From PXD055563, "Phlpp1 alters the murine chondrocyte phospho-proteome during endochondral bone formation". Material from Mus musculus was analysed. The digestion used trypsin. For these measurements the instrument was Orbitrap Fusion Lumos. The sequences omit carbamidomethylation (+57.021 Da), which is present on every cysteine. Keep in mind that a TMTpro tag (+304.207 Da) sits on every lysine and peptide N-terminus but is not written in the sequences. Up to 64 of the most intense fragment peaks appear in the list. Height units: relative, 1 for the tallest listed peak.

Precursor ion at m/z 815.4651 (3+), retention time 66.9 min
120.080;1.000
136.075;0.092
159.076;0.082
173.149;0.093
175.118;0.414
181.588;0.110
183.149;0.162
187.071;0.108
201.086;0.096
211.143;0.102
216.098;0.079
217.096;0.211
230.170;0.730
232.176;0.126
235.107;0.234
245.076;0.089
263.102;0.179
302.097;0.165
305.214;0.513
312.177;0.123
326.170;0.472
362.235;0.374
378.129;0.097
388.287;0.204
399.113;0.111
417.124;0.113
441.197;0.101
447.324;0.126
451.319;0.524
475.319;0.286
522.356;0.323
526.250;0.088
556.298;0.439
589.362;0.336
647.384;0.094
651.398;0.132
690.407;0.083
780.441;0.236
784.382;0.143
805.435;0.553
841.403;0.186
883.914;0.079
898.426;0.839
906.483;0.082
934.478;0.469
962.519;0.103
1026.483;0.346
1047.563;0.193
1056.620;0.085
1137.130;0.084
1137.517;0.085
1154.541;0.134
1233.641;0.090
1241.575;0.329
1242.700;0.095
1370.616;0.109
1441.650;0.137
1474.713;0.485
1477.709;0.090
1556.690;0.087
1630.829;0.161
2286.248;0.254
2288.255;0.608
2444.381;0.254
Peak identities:
451.32  y1+ +K
522.36  y2+ +A
651.40  y3+ +E
780.44  y4+ +E
362.24  b1+ +G
475.32  b2+ +L
589.36  b3+ +N
690.41  b4+ +T
805.44  b5+ +D
934.48  b6+ +E
1047.56  b7+ +L
447.32  a2+
906.48  a6+
2444.38  prec+
305.21  intact tag
Likeliest peptide: GLNTDELGQKEEAK
ID confidence: very strong
Not ruled out: none
Modifications: only the fixed ones | Precursor mass error: -0.2 ppm | Matched intensity: 30% | Bonds covered: 11 of 13 | From protein: Spartin (Spart, Q8R1X6) | Species: Mus musculus | Order taken from the database: G8-K10